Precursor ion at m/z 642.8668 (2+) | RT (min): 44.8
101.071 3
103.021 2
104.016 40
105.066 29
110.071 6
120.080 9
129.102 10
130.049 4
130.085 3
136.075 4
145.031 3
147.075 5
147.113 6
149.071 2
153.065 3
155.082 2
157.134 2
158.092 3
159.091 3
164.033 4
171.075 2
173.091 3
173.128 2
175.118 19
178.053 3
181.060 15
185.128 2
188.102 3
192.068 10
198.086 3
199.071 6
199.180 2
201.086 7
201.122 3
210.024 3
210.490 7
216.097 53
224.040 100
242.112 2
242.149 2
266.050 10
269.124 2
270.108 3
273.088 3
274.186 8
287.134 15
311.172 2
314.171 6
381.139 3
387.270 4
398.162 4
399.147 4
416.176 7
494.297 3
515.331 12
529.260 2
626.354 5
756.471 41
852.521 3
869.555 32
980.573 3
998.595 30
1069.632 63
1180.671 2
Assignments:
175.118  y1
274.186  y2
387.270  y3
515.331  y4
756.471  y6
869.555  y7
998.595  y8
1069.632  y9
216.097  b2
287.134  b3
416.176  b4
529.260  b5
158.092  y1-NH3
626.354  y5-NH3
852.521  y7-NH3
1180.671  y10-NH3
198.086  b2-H2O
199.071  b2-NH3
269.124  b3-H2O
270.108  b3-NH3
398.162  b4-H2O
399.147  b4-NH3
188.102  a2
173.091  internal AE-CO
201.086  internal AE
242.149  internal LQ
314.171  internal AEL
101.071  Q immonium
Best hit: SQAELLQQLVR
Reliability: very strong
Elemental formula: C55H97N17O18
Monoisotopic mass: 1283.7197 Da
Explained intensity: 52%
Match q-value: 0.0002
Precursor neutral mass: 1283.719 Da
Residues whose order the peaks leave open: S1-Q2, L6-Q7

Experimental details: The proteins were cleaved with trypsin. Acquisition instrument: Q Exactive HF.